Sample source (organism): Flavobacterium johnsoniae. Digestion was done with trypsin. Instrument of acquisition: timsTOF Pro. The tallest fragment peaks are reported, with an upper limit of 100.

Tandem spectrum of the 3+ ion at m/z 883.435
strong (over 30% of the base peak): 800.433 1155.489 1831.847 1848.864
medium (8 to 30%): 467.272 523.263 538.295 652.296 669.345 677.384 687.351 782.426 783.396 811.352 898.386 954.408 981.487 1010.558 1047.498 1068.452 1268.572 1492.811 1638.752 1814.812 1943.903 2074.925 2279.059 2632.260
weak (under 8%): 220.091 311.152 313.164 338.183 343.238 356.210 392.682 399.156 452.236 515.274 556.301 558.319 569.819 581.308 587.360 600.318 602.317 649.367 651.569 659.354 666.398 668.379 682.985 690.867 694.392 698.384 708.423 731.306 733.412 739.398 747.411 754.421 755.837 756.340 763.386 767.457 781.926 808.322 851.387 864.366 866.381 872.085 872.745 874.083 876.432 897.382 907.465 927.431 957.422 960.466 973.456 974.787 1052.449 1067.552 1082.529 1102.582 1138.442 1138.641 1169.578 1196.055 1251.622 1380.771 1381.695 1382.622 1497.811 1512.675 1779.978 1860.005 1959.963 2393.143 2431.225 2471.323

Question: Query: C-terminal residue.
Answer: Arginine, symbol R.

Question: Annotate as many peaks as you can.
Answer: 1848.86 = y16+, 1831.85 = y16-NH3+, 800.43 = b8+, 1155.49 = y10+, 687.35 = b7+, 783.40 = b8-NH3+, 669.35 = b7-H2O+, 652.30 = y5+, 1068.45 = y9+, 1638.75 = y14+, 538.30 = b6-H2O+, 954.41 = y8+, 981.49 = y17++, 523.26 = y4+, 1268.57 = y11+, 1010.56 = b10+, 782.43 = b8-H2O+, 1943.90 = y17-H2O+, 811.35 = y14-NH3++, 556.30 = b6+, 581.31 = internal-PIQQN, 1138.44 = y10-NH3+, 338.18 = y2+, 1382.62 = y12+, 659.35 = a7+, 1082.53 = y19++, 1138.64 = b11+, 694.39 = internal-PIQQNL, 897.38 = y7+, 755.84 = y13++

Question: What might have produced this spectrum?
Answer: SIGINAMLPIQQNLSNGNMEANYR
Confidence in the match: high